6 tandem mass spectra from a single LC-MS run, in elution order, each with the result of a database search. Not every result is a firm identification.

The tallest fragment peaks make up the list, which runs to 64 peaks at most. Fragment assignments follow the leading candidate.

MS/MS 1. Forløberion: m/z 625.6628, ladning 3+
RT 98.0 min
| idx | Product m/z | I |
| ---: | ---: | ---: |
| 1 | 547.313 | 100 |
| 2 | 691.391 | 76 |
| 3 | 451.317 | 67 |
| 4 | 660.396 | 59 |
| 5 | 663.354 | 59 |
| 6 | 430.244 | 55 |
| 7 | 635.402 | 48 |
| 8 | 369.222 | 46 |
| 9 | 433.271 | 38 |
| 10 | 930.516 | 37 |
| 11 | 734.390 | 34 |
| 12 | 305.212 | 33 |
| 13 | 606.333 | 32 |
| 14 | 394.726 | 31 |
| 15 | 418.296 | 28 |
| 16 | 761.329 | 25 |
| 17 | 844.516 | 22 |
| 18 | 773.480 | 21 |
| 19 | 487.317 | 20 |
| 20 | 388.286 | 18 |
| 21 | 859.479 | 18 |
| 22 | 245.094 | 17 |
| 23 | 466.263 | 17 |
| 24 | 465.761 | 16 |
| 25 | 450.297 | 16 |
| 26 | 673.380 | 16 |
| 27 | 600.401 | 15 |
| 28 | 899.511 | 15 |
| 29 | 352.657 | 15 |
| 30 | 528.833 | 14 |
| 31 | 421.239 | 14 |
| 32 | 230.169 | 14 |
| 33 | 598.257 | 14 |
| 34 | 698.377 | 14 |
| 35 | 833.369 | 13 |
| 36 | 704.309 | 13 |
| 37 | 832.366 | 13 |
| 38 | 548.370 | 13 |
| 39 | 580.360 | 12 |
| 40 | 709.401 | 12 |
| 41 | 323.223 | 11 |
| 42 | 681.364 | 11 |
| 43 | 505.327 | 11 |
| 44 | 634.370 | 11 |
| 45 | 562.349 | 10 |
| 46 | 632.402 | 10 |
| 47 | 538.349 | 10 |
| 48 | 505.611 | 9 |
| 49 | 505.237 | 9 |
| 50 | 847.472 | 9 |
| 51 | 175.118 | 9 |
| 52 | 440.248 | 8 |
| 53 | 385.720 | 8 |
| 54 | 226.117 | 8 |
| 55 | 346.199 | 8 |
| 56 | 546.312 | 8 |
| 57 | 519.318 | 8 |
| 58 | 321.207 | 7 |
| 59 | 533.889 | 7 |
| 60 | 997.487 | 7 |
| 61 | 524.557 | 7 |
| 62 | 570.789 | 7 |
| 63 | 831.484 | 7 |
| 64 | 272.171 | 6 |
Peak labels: 175.118 (y1 +R), 272.171 (y2 +P), 369.222 (y3 +P), 704.309 (y6 +PAS[Phospho]), 352.657 (y6++), 761.329 (y7 +G), 832.366 (y8 +A), 418.296 (b1 +[TMTpro]-L), 505.327 (b2 +S), 634.370 (b3 +E), 691.391 (b4 +G), 859.479 (b6 +PA), 930.516 (b7 +A), 606.333 (y6-H3PO4), 663.354 (y7-H3PO4), 734.390 (y8-H3PO4), 847.472 (y9-H3PO4), 487.317 (b2-H2O), 673.380 (b4-H2O), 831.484 (a6), 226.117 (int GPA), 305.212 (whole tag), 833.369 (y8 iso1)
Proposed peptide: [TMTpro]-LSEGPAALAGPAS[Phospho]PPR (prob. 90%)

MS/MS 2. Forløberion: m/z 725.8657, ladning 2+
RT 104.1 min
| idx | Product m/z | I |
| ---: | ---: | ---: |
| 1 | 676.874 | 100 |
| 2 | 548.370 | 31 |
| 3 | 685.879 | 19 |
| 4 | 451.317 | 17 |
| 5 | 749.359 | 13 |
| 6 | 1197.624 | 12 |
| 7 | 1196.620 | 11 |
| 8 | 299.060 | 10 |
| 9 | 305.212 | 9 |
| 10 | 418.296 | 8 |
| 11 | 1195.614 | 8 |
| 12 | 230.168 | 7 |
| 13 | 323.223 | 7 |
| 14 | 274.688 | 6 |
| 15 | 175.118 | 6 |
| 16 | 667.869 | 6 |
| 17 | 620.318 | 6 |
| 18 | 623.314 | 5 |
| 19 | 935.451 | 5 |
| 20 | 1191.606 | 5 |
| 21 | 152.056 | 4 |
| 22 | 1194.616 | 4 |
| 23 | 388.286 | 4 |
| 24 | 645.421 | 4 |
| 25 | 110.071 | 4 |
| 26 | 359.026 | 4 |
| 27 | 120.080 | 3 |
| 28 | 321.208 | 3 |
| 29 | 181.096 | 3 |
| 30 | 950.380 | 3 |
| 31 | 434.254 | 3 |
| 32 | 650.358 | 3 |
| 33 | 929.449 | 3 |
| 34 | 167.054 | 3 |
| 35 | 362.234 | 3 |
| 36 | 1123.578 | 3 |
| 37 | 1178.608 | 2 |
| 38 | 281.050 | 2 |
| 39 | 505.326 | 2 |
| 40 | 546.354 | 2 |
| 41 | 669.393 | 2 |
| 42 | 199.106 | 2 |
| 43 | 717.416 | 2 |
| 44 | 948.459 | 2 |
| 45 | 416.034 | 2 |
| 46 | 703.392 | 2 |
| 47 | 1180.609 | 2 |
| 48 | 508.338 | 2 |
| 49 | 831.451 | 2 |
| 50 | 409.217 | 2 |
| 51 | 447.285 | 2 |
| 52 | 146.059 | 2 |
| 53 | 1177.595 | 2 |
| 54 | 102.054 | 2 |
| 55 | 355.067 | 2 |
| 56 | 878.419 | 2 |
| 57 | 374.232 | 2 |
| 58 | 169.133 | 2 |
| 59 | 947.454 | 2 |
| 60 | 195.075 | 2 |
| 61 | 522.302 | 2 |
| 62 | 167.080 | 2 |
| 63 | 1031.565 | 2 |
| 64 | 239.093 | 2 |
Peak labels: 175.118 (y1 +R), 409.217 (y3 +SF), 522.302 (y4 +L), 650.358 (y5 +Q), 418.296 (b1 +[TMTpro]-L), 505.326 (b2 +S), 935.451 (y8-H3PO4), 703.392 (b4-H3PO4), 831.451 (b5-H3PO4), 1031.565 (b7-H3PO4), 676.874 (precursor-H3PO4++), 102.054 (imm(E)), 120.080 (imm(F)), 305.212 (whole tag)
Proposed peptide: [TMTpro]-LSES[Phospho]QLSFR (prob. 95%)

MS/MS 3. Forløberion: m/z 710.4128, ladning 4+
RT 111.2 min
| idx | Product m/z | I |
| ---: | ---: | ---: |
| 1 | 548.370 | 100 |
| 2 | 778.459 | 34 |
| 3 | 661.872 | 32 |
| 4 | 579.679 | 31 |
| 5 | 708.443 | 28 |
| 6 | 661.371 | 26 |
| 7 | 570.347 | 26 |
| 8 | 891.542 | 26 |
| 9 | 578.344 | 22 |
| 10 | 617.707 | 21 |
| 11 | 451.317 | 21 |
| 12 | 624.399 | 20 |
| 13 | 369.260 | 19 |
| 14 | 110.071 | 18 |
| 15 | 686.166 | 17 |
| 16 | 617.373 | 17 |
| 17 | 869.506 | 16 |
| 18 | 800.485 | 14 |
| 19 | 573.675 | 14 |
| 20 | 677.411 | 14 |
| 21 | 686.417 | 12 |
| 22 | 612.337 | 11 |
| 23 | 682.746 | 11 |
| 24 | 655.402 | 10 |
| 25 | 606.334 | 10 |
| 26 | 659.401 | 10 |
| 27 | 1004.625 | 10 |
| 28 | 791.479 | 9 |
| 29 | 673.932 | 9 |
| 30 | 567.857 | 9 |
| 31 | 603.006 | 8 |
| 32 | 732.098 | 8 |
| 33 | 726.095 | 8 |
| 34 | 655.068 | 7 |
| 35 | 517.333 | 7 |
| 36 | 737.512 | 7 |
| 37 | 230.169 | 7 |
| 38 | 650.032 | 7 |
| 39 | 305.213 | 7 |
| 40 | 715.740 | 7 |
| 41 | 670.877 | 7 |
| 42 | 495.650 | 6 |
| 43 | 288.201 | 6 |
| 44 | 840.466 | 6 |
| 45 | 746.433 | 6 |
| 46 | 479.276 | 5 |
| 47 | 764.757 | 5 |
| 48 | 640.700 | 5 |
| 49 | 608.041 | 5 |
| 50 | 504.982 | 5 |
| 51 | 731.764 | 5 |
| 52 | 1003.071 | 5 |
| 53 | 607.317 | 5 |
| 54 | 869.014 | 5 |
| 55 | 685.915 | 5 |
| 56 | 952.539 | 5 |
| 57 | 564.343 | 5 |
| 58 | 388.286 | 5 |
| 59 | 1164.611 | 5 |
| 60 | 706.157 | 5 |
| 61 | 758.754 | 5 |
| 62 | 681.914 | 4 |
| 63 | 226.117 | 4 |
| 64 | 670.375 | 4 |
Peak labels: 451.317 (y1 +K[TMTpro]), 548.370 (y2 +P), 677.411 (y3 +E), 778.459 (y4 +T), 891.542 (y5 +L), 1004.625 (y6 +L), 737.512 (b1 +[TMTpro]-K[TMTpro]), 369.260 (b1++), 517.333 (b4++ +PAQ), 567.857 (b5++ +T), 624.399 (b6++ +L), 673.932 (b7++ +V), 612.337 (b11+++), 650.032 (b12+++ +L), 659.401 (y3-H2O), 708.443 (b8-H3PO4++), 800.485 (b10-H3PO4++), 840.466 (b10-H2O++), 869.014 (b11-H3PO4++), 685.915 (precursor-H3PO4++++), 706.157 (precursor-NH3++++), 110.071 (imm(H)), 305.213 (whole tag)
Proposed peptide: [TMTpro]-K[TMTpro]PAQTLVS[Phospho]PSHLLTEPK[TMTpro] (prob. 95%)

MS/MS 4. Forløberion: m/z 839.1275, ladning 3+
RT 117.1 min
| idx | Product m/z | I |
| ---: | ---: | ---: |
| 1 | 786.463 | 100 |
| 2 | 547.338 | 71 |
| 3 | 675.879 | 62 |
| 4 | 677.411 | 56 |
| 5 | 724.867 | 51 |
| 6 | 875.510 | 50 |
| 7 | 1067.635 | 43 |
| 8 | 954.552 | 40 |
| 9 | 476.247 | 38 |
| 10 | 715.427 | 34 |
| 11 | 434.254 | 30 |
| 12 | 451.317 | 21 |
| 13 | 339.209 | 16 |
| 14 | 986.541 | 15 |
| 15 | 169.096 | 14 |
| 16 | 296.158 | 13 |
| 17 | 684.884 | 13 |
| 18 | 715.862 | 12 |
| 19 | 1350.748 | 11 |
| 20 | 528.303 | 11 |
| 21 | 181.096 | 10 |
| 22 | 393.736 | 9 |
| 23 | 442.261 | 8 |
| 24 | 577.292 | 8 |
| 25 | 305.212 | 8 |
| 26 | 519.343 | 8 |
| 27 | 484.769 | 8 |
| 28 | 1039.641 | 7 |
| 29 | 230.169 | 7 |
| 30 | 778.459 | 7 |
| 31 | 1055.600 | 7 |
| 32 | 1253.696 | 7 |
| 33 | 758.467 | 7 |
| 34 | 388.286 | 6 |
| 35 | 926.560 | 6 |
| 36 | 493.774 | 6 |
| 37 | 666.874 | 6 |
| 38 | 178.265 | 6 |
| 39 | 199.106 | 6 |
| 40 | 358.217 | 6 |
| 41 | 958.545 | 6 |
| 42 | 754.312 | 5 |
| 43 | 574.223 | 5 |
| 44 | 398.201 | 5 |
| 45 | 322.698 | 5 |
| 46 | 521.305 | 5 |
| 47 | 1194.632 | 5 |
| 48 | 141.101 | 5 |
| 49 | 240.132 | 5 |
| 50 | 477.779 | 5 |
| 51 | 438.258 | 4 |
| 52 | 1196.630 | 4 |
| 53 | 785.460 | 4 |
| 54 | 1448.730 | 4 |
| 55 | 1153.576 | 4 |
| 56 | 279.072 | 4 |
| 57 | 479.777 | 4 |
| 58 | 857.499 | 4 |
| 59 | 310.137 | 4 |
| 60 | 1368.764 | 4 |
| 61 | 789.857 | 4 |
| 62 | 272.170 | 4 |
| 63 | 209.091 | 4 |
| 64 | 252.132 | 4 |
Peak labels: 451.317 (y1 +K[TMTpro]), 677.411 (y3 +PE), 339.209 (y3++), 778.459 (y4 +T), 875.510 (y5 +P), 438.258 (y5++), 1153.576 (y7 +PT[Phospho]), 577.292 (y7++), 1448.730 (y10 +PPT), 724.867 (y10++), 434.254 (b1 +[TMTpro]-E), 547.338 (b2 +I), 715.427 (b4 +PA), 786.463 (b5 +A), 954.552 (b7 +PA), 1067.635 (b8 +L), 857.499 (y5-H2O), 958.545 (y6-H3PO4), 479.777 (y6-H3PO4++), 1055.600 (y7-H3PO4), 528.303 (y7-H3PO4++), 1253.696 (y9-H3PO4), 1350.748 (y10-H3PO4), 675.879 (y10-H3PO4++), 715.862 (y10-H2O++), 519.343 (a2), 758.467 (a5), 926.560 (a7), 1039.641 (a8), 141.101 (int PA-CO), 169.096 (int PA), 181.096 (int PT-H2O), 199.106 (int PT), 240.132 (int PAA), 279.072 (int PT[Phospho]), 296.158 (int PPT), 521.305 (int PAAPAL), 574.223 (int PPTPT[Phospho]), 305.212 (whole tag)
Proposed peptide: [TMTpro]-EIPAAPALPPTPT[Phospho]PTPEK[TMTpro] (prob. 99%)

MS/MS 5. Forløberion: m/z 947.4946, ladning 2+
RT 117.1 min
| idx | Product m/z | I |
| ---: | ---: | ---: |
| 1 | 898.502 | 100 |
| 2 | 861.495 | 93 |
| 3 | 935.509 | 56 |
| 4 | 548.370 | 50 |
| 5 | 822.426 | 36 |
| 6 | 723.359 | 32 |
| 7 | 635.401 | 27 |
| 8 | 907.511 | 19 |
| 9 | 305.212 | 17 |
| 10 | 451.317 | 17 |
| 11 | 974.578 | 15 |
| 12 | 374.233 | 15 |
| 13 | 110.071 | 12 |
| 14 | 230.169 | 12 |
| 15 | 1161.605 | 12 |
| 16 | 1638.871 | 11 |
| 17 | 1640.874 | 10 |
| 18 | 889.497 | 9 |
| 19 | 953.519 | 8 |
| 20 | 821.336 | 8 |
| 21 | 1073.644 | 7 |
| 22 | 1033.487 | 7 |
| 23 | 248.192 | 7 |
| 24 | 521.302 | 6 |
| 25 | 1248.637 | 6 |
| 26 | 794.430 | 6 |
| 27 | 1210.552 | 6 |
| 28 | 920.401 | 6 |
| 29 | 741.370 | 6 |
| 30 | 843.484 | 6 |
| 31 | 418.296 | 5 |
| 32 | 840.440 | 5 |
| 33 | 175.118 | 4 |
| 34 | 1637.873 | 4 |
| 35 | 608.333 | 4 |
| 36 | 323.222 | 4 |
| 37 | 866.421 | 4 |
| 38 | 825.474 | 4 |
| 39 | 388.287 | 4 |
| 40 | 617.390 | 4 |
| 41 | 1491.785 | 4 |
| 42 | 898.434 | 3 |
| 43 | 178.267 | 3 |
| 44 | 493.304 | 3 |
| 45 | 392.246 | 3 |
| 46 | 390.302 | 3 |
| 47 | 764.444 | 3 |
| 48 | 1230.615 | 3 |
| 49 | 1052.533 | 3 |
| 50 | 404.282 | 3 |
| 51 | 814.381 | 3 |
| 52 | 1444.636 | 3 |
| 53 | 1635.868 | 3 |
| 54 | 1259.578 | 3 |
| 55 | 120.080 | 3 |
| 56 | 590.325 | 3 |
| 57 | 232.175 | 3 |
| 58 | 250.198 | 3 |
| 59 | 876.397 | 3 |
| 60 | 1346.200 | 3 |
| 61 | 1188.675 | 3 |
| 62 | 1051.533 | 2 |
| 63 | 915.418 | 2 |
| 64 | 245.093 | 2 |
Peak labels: 451.317 (y1 +K[TMTpro]), 548.370 (y2 +P), 635.401 (y3 +S), 764.444 (y4 +E), 861.495 (y5 +P), 974.578 (y6 +L), 1073.644 (y7 +V), 1188.675 (y8 +D), 821.336 (b4), 920.401 (b5 +V), 1033.487 (b6 +L), 1259.578 (b8 +PE), 617.390 (y3-H2O), 843.484 (y5-H2O), 521.302 (b2-H3PO4), 608.333 (b3-H3PO4), 723.359 (b4-H3PO4), 822.426 (b5-H3PO4), 935.509 (b6-H3PO4), 1161.605 (b8-H3PO4), 1248.637 (b9-H3PO4), 898.502 (precursor-H3PO4++), 120.080 (imm(F)), 305.212 (whole tag)
Proposed peptide: [TMTpro]-S[Phospho]FSDVLPESPK[TMTpro] (prob. 50%); [TMTpro]-SFS[Phospho]DVLPESPK[TMTpro] (prob. 45%)

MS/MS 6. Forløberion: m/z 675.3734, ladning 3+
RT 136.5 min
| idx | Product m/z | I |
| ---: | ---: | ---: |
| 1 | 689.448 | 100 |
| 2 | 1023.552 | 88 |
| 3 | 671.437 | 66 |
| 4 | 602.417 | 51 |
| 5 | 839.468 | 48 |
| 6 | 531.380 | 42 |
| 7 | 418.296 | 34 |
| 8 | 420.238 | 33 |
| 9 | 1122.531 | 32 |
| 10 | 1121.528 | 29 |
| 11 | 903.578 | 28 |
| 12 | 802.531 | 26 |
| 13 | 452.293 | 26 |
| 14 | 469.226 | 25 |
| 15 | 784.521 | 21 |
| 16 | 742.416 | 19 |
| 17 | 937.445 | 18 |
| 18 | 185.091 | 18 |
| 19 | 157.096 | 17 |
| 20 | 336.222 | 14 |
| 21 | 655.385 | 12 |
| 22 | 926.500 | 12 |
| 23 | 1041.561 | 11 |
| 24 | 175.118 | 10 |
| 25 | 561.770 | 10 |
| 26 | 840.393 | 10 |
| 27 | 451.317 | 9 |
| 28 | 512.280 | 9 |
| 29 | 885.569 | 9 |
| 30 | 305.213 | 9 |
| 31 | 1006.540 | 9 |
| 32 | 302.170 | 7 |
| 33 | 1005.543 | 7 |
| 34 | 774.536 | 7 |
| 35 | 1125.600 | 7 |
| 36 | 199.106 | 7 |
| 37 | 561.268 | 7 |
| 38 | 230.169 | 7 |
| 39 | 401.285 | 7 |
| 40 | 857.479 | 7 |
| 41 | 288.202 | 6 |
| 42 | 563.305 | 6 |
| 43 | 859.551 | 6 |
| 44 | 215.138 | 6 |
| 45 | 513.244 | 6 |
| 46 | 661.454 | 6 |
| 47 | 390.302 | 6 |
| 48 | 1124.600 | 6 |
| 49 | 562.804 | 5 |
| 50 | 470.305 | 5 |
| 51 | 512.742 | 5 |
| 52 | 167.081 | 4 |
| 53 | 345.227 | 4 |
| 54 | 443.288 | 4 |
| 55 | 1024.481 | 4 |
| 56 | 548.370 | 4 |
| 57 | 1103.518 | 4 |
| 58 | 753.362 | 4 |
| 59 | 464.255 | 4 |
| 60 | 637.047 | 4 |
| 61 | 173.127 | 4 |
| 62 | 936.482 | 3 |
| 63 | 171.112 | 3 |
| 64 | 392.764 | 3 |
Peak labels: 175.118 (y1 +R), 288.202 (y2 +I), 401.285 (y3 +I), 753.362 (y6 +GQS[Phospho]), 840.393 (y7 +S), 937.445 (y8 +P), 469.226 (y8++), 1024.481 (y9 +S), 512.742 (y9++), 1121.528 (y10 +P), 561.268 (y10++), 418.296 (b1 +[TMTpro]-L), 531.380 (b2 +L), 602.417 (b3 +A), 689.448 (b4 +S), 802.531 (b5 +I), 903.578 (b6 +T), 470.305 (y4-H3PO4), 655.385 (y6-H3PO4), 742.416 (y7-H3PO4), 839.468 (y8-H3PO4), 420.238 (y8-H3PO4++), 926.500 (y9-H3PO4), 1023.552 (y10-H3PO4), 1103.518 (y10-H2O), 512.280 (y10-H3PO4++), 1124.600 (y11-H3PO4), 562.804 (y11-H3PO4++), 671.437 (b4-H2O), 784.521 (b5-H2O), 885.569 (b6-H2O), 390.302 (a1), 661.454 (a4), 774.536 (a5), 157.096 (int PS-CO), 167.081 (int PS-H2O), 171.112 (int TP-CO), 185.091 (int PS), 199.106 (int TP), 215.138 (int IT), 302.170 (int SIT), 305.213 (whole tag), 563.305 (y11-H3PO4++ iso1), 1122.531 (y10 iso1), 1125.600 (y11-H3PO4 iso1)
Proposed peptide: [TMTpro]-LLASITPSPSGQS[Phospho]IIR (prob. 99%)

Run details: Conditions of this sample: fraction: 1. Protein digestion was performed with trypsin. Fragment ions were generated by HCD.